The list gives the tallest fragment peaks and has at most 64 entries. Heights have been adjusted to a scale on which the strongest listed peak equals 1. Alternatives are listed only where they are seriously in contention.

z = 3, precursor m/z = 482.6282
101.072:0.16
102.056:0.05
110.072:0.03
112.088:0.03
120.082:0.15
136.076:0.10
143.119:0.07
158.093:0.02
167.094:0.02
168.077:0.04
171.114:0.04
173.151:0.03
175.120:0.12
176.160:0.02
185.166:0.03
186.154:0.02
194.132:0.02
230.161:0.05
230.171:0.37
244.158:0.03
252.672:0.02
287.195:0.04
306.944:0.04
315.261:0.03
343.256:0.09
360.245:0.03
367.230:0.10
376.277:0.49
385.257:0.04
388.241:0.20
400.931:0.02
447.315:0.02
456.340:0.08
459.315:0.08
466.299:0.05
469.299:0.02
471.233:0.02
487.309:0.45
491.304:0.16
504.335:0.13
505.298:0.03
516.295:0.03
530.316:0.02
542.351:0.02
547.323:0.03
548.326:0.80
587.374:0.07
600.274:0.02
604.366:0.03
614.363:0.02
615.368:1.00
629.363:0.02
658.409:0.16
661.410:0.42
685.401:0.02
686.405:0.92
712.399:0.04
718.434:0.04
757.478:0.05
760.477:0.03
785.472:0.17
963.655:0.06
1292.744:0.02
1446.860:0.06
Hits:
#1 [TMT6plex]-GTVQAVLGDK[TMT6plex], probability 0.99
Precursor mass error: -1.9 ppm
Share of listed intensity explained: 76%
Bond coverage: 9 of 9
Organism: Cupriavidus necator
Observed mass: 1444.863 Da
Order not shown by the fragments: none
Peak labels:
y(1)	376.277
y(2)	491.304
y(3)	548.326
y(4)	661.410
y(5)	760.477
b(1)	287.195
b(2)	388.241
b(3)	487.309
b(4)	615.368
b(5)	686.405
b(6)	785.472
y(3)-H2O	530.316
b(3)-H2O	469.299
a(2)	360.245
a(3)	459.315
a(4)	587.374
a(5)	658.409
a(6)	757.478
internal AV-CO	143.119
internal AV	171.114
imm Q	101.072
whole tag	230.171

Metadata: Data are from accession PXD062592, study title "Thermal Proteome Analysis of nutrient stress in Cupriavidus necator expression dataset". Derived from Cupriavidus necator H16. Conditions of this sample: strain: H16; material: cells. Digestion enzyme: trypsin. MS used: Q Exactive. Note that fragments of known charge are reported as if singly charged.